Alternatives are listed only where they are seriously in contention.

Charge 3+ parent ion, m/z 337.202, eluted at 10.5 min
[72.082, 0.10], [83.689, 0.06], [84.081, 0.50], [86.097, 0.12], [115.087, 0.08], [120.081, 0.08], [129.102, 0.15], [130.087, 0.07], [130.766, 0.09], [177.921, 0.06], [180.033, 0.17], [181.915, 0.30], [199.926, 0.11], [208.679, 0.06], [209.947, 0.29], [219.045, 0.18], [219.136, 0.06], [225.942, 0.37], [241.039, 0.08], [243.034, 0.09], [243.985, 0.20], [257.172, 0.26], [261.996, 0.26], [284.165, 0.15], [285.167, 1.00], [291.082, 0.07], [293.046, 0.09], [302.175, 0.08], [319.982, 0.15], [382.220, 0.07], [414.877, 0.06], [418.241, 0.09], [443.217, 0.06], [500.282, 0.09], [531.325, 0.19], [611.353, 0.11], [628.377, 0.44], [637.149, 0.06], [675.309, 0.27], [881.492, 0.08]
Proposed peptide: RGAPPIRDK
Chance of being right: 99%
Also possible: none
Modified residues: none | Elemental formula: C43H76N16O12 | From protein: Lactosylceramide 1,3-N-acetyl-beta-D-glucosaminyltransferase (B3GNT5, Q9BYG0) | Species: Homo sapiens | Order taken from the database: R1-A3, R7-K9
Fragment annotation:
  418.241 y3
  531.325 y4
  628.377 y5
  285.167 b3
  382.220 b4
  129.102 y1-H2O
  130.087 y1-NH3
  611.353 y5-NH3
  257.172 a3
  84.081 immonium K-NH3
  86.097 immonium L/I

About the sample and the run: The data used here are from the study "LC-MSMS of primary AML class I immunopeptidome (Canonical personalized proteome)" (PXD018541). Species: Homo sapiens. Sample details: material: leukemic blasts; clinical group: acute myeloid leukemia; extract: MHC class I peptides. Protease: none. The mass spectrometer was Q Exactive HF.